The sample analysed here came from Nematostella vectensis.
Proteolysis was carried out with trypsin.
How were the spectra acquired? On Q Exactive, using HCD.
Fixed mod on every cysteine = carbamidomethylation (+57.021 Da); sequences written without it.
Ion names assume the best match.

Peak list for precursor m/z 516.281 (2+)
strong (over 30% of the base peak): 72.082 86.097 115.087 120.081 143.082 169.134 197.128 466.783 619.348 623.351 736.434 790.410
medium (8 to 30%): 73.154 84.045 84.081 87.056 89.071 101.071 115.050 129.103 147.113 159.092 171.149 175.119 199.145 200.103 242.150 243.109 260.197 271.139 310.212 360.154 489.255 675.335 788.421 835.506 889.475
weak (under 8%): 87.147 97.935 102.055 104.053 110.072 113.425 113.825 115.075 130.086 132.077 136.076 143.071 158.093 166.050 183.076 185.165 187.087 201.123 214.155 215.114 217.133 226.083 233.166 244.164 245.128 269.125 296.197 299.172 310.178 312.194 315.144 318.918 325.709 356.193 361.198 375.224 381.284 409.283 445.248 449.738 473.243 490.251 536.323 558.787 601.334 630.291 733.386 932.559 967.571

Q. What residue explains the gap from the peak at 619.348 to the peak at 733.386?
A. The gap equals 114.038 and corresponds to asparagine (N), which has a residue mass of 114.043.

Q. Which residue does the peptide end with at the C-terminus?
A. K = lysine.

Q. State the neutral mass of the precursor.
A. Taking the proton mass 1.00728 off the m/z and then multiplying by 2 gives 1030.547 Da.

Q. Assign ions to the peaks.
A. 147.113 (y1 +K), 260.197 (y2 +L), 375.224 (y3 +D), 619.348 (y5 +PF), 310.178 (y5++), 733.386 (y6 +N), 790.410 (y7 +G), 889.475 (y8 +V), 445.248 (y8++), 143.082 (b1 +(carb)-V), 242.150 (b2 +V), 299.172 (b3 +G), 129.103 (y1-H2O), 130.086 (y1-NH3), 601.334 (y5-H2O), 115.087 (a1), 214.155 (a2), 217.133 (PF-CO internal), 245.128 (PF internal), 269.125 (GNP internal), 271.139 (VGN internal), 360.154 (PFD internal), 473.243 (PFDL internal), 72.082 (immonium V), 84.081 (immonium K-NH3), 86.097 (immonium L/I), 87.056 (immonium N), 120.081 (immonium F)

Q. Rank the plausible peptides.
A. (carb)-VVGNPFDLK
ID confidence: fairly high, 90%

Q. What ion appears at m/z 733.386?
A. m/z 733.386 is assigned as y6, that is, the last 6 residues (NPFDLK), charge 1+.

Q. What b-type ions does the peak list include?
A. b1, b2 and b3.

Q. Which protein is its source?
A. Aldehyde dehydrogenase domain-containing protein (NEMVEDRAFT_v1g179476, A7RLS5), residues 353 to 361.

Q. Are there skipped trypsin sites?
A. There are none.